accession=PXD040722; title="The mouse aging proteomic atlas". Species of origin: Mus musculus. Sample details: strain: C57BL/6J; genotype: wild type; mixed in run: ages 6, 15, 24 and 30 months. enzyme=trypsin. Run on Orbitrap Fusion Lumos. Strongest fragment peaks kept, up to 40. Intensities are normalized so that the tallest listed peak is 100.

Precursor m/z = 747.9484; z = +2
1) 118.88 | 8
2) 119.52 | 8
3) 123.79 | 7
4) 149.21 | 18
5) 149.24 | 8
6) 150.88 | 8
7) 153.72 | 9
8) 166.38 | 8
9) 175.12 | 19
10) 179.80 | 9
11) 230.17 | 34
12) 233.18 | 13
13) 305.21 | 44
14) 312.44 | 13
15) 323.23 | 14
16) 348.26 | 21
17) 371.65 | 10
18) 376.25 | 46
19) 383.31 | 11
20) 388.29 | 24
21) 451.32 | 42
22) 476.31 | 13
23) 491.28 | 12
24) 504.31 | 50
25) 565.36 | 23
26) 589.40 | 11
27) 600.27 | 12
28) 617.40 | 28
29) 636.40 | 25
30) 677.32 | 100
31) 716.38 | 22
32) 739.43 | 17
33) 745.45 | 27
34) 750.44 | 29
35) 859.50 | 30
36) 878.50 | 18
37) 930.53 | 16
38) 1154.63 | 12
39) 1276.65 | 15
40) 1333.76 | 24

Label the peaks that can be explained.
{"451.32": "y1", "565.36": "y2", "636.40": "y3", "750.44": "y4", "878.50": "y5", "376.25": "b1", "504.31": "b2", "617.40": "b3", "745.45": "b4", "859.50": "b5", "930.53": "b6", "348.26": "a1", "476.31": "a2", "589.40": "a3", "739.43": "prec-NH3 2+", "305.21": "whole tag"}

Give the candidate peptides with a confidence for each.
[TMTpro]-AQLQNANK[TMTpro]
Probability: 99%

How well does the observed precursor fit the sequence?
Calc. m/z 747.9478, error +0.8 ppm.